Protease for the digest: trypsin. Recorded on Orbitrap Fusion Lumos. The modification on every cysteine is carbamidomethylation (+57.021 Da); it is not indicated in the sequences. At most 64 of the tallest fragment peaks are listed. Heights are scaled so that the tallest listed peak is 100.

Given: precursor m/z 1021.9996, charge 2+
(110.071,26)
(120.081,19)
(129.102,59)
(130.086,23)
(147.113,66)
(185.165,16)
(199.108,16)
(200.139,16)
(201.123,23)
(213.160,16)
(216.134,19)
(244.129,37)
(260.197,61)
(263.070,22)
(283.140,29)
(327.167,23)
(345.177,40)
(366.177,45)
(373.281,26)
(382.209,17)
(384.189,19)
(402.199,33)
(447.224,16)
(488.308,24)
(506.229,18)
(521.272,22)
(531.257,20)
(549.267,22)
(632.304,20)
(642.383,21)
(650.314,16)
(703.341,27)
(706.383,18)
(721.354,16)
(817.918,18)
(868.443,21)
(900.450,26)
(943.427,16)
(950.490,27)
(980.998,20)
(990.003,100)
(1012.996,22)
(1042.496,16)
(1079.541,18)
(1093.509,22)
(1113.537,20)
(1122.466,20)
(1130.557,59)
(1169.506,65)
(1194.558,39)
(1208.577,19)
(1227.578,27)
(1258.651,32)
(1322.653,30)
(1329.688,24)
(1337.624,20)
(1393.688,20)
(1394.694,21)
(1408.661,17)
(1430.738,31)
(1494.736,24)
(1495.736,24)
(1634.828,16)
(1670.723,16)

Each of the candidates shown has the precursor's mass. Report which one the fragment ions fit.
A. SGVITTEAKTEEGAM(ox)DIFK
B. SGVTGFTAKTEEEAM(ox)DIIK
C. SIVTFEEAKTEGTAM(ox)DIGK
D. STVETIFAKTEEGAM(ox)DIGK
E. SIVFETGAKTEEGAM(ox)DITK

B
Matched b and y fragment ions: 3 for A, 22 for B, 4 for C, 4 for D and 2 for E.

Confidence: very strong, 99%
Fragment annotation: precursor-CH4SO^2+ = 990.003 | y1 = 147.113 | y2 = 260.197 | y10-CH4SO = 1130.557 | y1-H2O = 129.102 | b4 = 345.177 | y10 = 1194.558 | b3 = 244.129 | b5 = 402.199 | y11-CH4SO = 1258.651 | y13-CH4SO = 1430.738 | y11 = 1322.653 | b10 = 950.490 | b8-H2O = 703.341 | y3 = 373.281 | y4 = 488.308 | y13 13C = 1495.736 | y12-CH4SO = 1329.688 | y13 = 1494.736 | b4-H2O = 327.167 | internal VT = 201.123 | y1-NH3 = 130.086 | y9 = 1093.509 | b6 = 549.267 | a6 = 521.272 | internal M(ox)D = 263.070 | precursor-H2O^2+ = 1012.996 | y12 13C = 1394.694 | y6-CH4SO = 642.383 | y12 = 1393.688 | b13 = 1337.624 | b6-H2O = 531.257 | b7-H2O = 632.304 | b12 = 1208.577 | b5-H2O = 384.189 | a3 = 216.134 | imm F = 120.081 | b11 = 1079.541 | y6 = 706.383 | b14 = 1408.661 | internal AK = 200.139 | b7 = 650.314 | b8 = 721.354 | y15-CH4SO = 1634.828 | b16 = 1670.723